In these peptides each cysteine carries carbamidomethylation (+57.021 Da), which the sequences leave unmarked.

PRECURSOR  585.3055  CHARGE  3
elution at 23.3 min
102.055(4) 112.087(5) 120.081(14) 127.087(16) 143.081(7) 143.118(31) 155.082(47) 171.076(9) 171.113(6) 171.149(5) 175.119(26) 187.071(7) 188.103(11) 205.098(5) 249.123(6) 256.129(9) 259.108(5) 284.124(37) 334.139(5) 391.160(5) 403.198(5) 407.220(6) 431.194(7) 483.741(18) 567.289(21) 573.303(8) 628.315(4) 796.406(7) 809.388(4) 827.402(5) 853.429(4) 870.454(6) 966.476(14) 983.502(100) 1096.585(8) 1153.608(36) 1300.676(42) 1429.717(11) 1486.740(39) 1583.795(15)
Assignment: GLPGEFGLP[Oxidation]GPAGARGER (prob. 0.90)
Modifications: oxidation on P9; Chemical formula: C76H120N24O24; Cleavages seen: 10 of 17; Observed mass: 1752.895 Da; Order taken from the database: G1-L2, P11-E17
Assigned peaks: 102.06 -> Imm-E, 112.09 -> Imm-R-NH3, 120.08 -> Imm-F, 127.09 -> int(PG-CO), 143.08 -> int(P[Oxidation]G-CO), 143.12 -> a2, 155.08 -> int(PG), 171.08 -> int(P[Oxidation]G), 171.11 -> b2, 175.12 -> y1, 187.07 -> int(GE), 205.10 -> int(FG), 284.12 -> int(PGE), 334.14 -> int(GEF), 391.16 -> int(GEFG), 407.22 -> y8²⁺, 431.19 -> int(PGEF), 483.74 -> y10-NH3²⁺, 628.32 -> y6-NH3, 796.41 -> y8-NH3, 853.43 -> y9-NH3, 870.45 -> y9, 966.48 -> y10-NH3, 983.50 -> y10, 1096.59 -> y11, 1153.61 -> y12, 1300.68 -> y13, 1429.72 -> y14, 1486.74 -> y15, 1583.80 -> y16

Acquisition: Sample species: Equus caballus. Sample details: material: superficial digital flexor tendon fascicles; time: 1-2 years. enzyme=trypsin. Measurements were performed with Q Exactive as the instrument.